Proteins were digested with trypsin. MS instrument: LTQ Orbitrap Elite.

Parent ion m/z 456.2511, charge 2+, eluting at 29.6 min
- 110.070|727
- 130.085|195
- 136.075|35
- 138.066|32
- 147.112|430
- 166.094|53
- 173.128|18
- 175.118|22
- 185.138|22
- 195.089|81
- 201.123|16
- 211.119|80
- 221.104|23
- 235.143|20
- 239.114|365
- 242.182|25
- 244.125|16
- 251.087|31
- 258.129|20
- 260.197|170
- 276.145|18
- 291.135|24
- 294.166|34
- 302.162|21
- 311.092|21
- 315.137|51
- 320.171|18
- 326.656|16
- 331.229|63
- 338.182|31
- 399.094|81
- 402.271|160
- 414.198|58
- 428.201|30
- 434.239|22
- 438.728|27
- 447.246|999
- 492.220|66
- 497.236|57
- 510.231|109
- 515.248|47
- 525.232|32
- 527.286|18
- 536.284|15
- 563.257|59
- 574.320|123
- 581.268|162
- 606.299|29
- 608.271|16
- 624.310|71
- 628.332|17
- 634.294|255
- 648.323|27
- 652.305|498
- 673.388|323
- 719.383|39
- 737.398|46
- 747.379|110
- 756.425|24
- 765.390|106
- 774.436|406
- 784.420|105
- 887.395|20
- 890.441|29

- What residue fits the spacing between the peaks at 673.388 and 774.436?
  Observed difference: 101.048. Matching residue: threonine (T). Residue mass: 101.048.

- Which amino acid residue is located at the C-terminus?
  It is lysine (K).

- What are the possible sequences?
  HTVGDAAIK
Confidence: 99%

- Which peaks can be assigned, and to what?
  447.25 prec-H2O²⁺; 110.07 imm H; 652.31 b(7); 147.11 y(1); 774.44 y(8); 239.11 b(2); 673.39 y(7); 634.29 b(7)-H2O; 130.09 y(1)-NH3; 260.20 y(2); 581.27 b(6); 402.27 y(4); 574.32 y(6); 747.38 b(8)-H2O; 510.23 b(5); 765.39 b(8); 211.12 a(2); 624.31 a(7); 492.22 b(5)-H2O; 563.26 b(6)-H2O; 737.40 a(8); 338.18 b(3); 756.43 y(8)-H2O; 291.14 b(6)²⁺; 221.10 b(2)-H2O; 173.13 internal TV-CO; 320.17 b(3)-H2O; 201.12 internal TV; 326.66 b(7)²⁺

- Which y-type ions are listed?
  y1, y2, y4, y6, y7 and y8.